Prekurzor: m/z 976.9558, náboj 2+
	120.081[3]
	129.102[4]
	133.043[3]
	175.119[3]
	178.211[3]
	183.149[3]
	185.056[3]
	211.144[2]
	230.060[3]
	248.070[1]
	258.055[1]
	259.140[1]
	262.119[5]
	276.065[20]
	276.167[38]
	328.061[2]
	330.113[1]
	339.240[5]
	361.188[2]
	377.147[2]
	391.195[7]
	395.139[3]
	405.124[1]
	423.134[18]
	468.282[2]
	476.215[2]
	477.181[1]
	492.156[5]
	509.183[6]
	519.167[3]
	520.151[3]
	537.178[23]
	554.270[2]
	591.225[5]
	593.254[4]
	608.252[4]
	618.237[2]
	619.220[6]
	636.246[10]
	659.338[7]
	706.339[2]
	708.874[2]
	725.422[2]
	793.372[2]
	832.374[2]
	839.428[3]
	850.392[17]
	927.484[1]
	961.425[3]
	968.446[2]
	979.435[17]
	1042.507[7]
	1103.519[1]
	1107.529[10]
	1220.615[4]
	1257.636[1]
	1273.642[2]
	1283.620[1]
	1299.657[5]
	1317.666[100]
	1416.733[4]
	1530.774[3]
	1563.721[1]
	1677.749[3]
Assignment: C[Carbamidomethyl]DFNVPLKEGSISDDTR [99%]
Precursor mass error: +1.3 ppm; Share of listed intensity explained: 90%; Cleavages seen: 14 of 16; Residues the ladder does not order: C1-D2, S13-D14
Peak labels: 1317.666 is y12+ | 276.167 is y2+ | 537.178 is b4+ | 276.065 is b2+ | 423.134 is b3+ | 850.392 is y8+ | 979.435 is y9+ | 636.246 is b5+ | 1107.529 is y10+ | 391.195 is y3+ | 659.338 is y12++ | 619.220 is b5-NH3+ | 509.183 is a4+ | 1299.657 is y12-H2O+ | 262.119 is int FN | 339.240 is int PLK | 593.254 is y5+ | 1220.615 is y11+ | 608.252 is a5+ | 1416.733 is y13+ | 395.139 is a3+ | 1530.774 is y14+ | 1677.749 is b15+ | 183.149 is int PL-CO | 839.428 is y15++ | 961.425 is y9-H2O+ | 175.119 is y1+ | 120.081 is Imm-F | 519.167 is b4-H2O+ | 133.043 is a1+ | 520.151 is b4-NH3+ | 468.282 is int PLKE | 706.339 is y6+ | 377.147 is int DFN | 554.270 is y10++ | 793.372 is y7+ | 968.446 is prec-NH3++ | 361.188 is int FNV | 211.144 is int PL | 708.874 is y13++ | 832.374 is y8-H2O+ | 618.237 is b5-H2O+ | 476.215 is int DFNV | 1103.519 is b9+ | 259.140 is y2-NH3+ | 258.055 is b2-H2O+ | 248.070 is a2+ | 405.124 is b3-H2O+

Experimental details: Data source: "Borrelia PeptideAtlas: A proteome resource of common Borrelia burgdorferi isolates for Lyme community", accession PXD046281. In terms of species, the sample is from Borreliella burgdorferi. The sample: run type: fraction series; strain: B31-5A4; extract: total proteome, high pH reversed-phase fractionation; fraction: fraction 10.